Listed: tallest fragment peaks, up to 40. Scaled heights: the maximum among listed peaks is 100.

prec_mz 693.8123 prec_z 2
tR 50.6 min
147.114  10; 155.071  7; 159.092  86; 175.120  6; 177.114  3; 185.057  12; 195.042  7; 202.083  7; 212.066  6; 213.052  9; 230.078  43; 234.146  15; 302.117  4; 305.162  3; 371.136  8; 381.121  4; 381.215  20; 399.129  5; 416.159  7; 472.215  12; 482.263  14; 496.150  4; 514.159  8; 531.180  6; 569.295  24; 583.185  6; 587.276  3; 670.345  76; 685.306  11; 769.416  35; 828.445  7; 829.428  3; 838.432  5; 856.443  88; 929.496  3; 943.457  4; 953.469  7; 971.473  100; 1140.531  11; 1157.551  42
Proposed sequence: DNWDSVTSTFSK
Match probability: 99%
Other candidates: n/a
Elemental formula: C60H87N15O23; Calculated mass: 1385.6099 Da; Precursor mass error: +0.1 ppm; Intensity explained: 88%; Bonds covered: 10 of 11; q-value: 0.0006; Protein: Apolipoprotein A-I (APOA1, P02647); Organism: Homo sapiens; Neutral mass: 1385.610 Da; Specificity: one end was not made by the enzyme
Annotation:
147.114,y1
159.092,immonium W
202.083,a2
212.066,b2-H2O
213.052,b2-NH3
230.078,b2
234.146,y2
302.117,internal-WD
381.215,y3
399.129,b3-NH3
416.159,b3
482.263,y4
514.159,b4-NH3
531.180,b4
569.295,y5
670.345,y6
685.306,prec-NH3²⁺
769.416,y7
838.432,y8-H2O
856.443,y8
953.469,y9-H2O
971.473,y9
1140.531,y10-NH3
1157.551,y10

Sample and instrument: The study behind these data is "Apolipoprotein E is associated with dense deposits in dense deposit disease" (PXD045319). The analysed material came from Homo sapiens. Sample details: material: laser-microdissected glomeruli (FFPE kidney biopsy); clinical group: C3 glomerulonephritis. Digestion: trypsin.